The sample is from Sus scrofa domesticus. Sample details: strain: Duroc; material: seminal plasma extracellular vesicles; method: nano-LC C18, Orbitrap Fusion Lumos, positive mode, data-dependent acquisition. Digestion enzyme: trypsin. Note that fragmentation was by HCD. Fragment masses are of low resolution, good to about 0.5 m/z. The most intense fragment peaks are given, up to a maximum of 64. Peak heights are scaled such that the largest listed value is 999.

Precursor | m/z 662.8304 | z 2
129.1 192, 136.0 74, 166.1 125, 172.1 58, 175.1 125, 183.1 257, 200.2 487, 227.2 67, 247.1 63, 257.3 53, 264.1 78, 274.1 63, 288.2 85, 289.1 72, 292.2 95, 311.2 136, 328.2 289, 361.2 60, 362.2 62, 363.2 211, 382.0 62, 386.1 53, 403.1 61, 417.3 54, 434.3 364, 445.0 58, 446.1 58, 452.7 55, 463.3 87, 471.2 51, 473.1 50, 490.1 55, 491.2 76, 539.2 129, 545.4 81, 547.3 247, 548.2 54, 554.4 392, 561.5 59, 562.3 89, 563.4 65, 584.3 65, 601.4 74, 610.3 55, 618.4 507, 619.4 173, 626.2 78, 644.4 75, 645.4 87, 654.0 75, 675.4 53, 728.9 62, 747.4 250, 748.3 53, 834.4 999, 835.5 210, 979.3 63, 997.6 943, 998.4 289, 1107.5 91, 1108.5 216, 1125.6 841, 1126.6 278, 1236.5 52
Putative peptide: AQQYSEALASTR
Confidence: 99%
Modified residues: none
Molecular formula: C55H89N17O21
Matched intensity: 76%
Backbone bonds with an ion: 9 of 11
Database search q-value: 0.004
Order not shown by the fragments: A1-Q2, S10-T11
Annotated peaks:
* 136.0 = Y immonium
* 172.1 = a2
* 175.1 = y1
* 183.1 = b2-NH3
* 200.2 = b2
* 311.2 = b3-NH3
* 328.2 = b3
* 363.2 = y3
* 434.3 = y4
* 463.3 = a4
* 491.2 = b4
* 547.3 = y5
* 548.2 = y5 isotope
* 554.4 = y10-H2O(2+)
* 601.4 = y6-NH3
* 618.4 = y6
* 619.4 = y6 isotope
* 654.0 = precursor-H2O(2+)
* 747.4 = y7
* 748.3 = y7 isotope
* 834.4 = y8
* 835.5 = y8 isotope
* 997.6 = y9
* 998.4 = y9 isotope
* 1107.5 = y10-H2O
* 1108.5 = y10-NH3
* 1125.6 = y10
* 1126.6 = y10 isotope
* 1236.5 = y11-NH3